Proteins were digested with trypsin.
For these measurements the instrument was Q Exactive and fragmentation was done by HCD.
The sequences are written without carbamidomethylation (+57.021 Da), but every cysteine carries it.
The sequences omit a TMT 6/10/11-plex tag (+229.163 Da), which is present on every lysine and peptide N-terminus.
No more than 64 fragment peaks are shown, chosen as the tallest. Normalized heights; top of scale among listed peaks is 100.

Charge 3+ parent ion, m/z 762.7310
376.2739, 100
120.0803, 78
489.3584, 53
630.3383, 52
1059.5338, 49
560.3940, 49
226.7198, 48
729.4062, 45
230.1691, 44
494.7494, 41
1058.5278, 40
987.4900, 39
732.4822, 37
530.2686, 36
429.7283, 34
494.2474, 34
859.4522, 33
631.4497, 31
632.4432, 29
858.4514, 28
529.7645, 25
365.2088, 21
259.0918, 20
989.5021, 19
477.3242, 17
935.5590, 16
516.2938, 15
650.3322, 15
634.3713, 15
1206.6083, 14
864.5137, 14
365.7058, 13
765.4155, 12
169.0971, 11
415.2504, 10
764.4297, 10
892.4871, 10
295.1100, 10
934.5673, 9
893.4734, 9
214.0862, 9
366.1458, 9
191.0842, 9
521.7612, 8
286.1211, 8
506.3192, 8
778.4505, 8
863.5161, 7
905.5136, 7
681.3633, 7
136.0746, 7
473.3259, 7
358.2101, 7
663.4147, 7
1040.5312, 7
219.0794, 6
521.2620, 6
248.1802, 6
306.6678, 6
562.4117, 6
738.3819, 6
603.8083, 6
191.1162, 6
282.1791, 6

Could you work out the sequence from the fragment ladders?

For the precursor at m/z 762.7310 in charge state 3+, the neutral mass is 2285.171 Da.

With water plus a proton (19.018) as the starting point, the y ladder from the C-terminus reads:
y1 376.2739: +357.2561 = K(+229.16)
y2 489.3584: +113.0845 = L/I
y3 560.3940: +71.0356 = A
y5 732.4822: +172.0882 = maybe A + T; order not shown
y6 863.5161: +131.0339 = M
y7 934.5673: +71.0512 = A
Step from the final y ion to the whole peptide (MH+): 1351.61 = a gap, not read here

b series read N-terminus first; origin at a proton (1.007):
b2 415.2504: +414.2431 = maybe A + N, or G + Q, after taking off the terminal +229.16; order not shown
b3 516.2938: +101.0434 = T
b4 630.3383: +114.0445 = N
b5 729.4062: +99.0679 = V
b6 858.4514: +129.0452 = E
b7 987.4900: +129.0386 = E
b8 1058.5278: +71.0378 = A

Joining the ladders at b 1058.5278 and y 934.5673: 294.09 = maybe F + M(+15.99), or M + Y, or M(+15.99) + M(+15.99); order not shown

What the steps support is <gap 414.2431>TNVEEA<gap 294.09>AM<gap 172.0882>ALK; they leave the rest open. I and L are not distinguished.

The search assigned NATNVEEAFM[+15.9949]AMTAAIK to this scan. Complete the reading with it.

414.2431 Da is [+229.1629]-NA, whose residues add up to 414.243.
294.09 Da is FM[+15.9949], whose residues add up to 294.104.
172.0882 Da is TA, whose residues add up to 172.085.
The peptide's calculated mass is 2285.180 Da.

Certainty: strong, 95%
Not ruled out: NATNVEEAFMAM[+15.9949]TAAIK - very weak, 5%
Fragment ions for the leading candidate: imm F at 120.08; internal M[+15.9949]A-CO at 191.08; internal M[+15.9949]A at 219.08; whole tag at 230.17; internal EE at 259.09; internal FM[+15.9949] at 295.11; internal AFM[+15.9949] at 366.15; y1 at 376.27; b2 at 415.25; y2 at 489.36; b3 at 516.29; y3 at 560.39; b4 at 630.34; b5 at 729.41; y5 at 732.48; b6 at 858.45; y6 at 863.52; y7 at 934.57; b7 at 987.49; b8-H2O at 1040.53; b8 at 1058.53; b8 13C at 1059.53